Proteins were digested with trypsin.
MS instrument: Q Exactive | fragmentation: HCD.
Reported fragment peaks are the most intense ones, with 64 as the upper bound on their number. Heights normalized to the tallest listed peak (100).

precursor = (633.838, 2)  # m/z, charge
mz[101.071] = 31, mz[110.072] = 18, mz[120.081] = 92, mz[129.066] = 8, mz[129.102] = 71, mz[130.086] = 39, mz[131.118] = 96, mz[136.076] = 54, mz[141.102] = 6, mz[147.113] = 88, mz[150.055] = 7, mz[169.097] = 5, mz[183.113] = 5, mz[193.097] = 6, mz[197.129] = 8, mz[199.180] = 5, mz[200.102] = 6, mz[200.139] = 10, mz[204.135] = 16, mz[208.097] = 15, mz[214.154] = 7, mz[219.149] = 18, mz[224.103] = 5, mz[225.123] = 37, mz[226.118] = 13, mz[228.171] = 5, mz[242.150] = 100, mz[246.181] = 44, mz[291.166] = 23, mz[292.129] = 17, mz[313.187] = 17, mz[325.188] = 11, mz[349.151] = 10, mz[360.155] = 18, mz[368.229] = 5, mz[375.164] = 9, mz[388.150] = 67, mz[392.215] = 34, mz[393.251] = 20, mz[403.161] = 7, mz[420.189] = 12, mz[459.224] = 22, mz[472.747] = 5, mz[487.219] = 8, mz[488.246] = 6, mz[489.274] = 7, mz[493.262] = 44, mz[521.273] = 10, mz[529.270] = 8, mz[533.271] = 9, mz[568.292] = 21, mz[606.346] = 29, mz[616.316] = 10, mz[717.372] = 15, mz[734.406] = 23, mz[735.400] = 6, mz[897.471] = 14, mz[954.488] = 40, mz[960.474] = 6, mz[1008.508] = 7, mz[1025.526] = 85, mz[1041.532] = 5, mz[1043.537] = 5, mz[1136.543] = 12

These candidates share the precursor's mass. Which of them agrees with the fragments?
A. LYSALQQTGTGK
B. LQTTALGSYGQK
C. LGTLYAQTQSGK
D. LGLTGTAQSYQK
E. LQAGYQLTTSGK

LQAGYQLTTSGK, option E. Matched b and y ions: 2 for A, 3 for B, 3 for C, 1 for D and 13 for E.

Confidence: high
Peak labels: y1 147.113, y2 204.135, y3 291.166, y4 392.215, y5 493.262, y6 606.346, y7 734.406, y8 897.471, y9 954.488, y10 1025.526, b2 242.150, b3 313.187, b5 533.271, y1-H2O 129.102, y1-NH3 130.086, y7-NH3 717.372, y10-NH3 1008.508, y11-H2O++ 568.292, b2-NH3 225.123, a2 214.154, int. AG 129.066, int. QA 200.102, int. YQ 292.129, int. GYQ 349.151, int. QAGY 420.189, Q immonium 101.071, Y immonium 136.076